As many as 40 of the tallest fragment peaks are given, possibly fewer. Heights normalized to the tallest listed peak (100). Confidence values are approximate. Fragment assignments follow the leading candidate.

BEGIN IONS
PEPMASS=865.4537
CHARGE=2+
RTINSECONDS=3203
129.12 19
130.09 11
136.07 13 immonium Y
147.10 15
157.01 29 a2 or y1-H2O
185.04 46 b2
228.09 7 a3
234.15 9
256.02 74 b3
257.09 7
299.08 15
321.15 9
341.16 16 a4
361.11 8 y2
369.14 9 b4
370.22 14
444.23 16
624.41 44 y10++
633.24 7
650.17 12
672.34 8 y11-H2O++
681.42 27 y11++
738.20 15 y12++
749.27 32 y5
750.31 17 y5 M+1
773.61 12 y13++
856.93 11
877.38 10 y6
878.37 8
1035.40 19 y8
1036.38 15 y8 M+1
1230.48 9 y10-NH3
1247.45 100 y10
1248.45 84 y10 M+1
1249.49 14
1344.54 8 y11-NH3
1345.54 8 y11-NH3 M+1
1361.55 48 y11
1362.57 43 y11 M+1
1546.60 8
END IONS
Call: AIAINPDSAQPYKWR
Reliability: confident
Modifications: none | Elemental formula: C79H120N22O22 | Error: -1.1 ppm | Matched intensity: 80% | Cleavages seen: 8 of 14 | Measured neutral mass: 1728.893 Da | Residues the ladder does not order: A1-I2, P6-D7, S8-A9, P11-K13, W14-R15

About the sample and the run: Biological source: Xenopus laevis. Conditions of this sample: material: egg extract; extract: biotinylated H3.3 N-terminal tail peptide pull-down, streptavidin beads. The digesting enzyme was trypsin. The fragmentation method was HCD, and the measurements were made on Orbitrap Fusion. Fragments were measured at unit resolution, so match them within 0.5 m/z.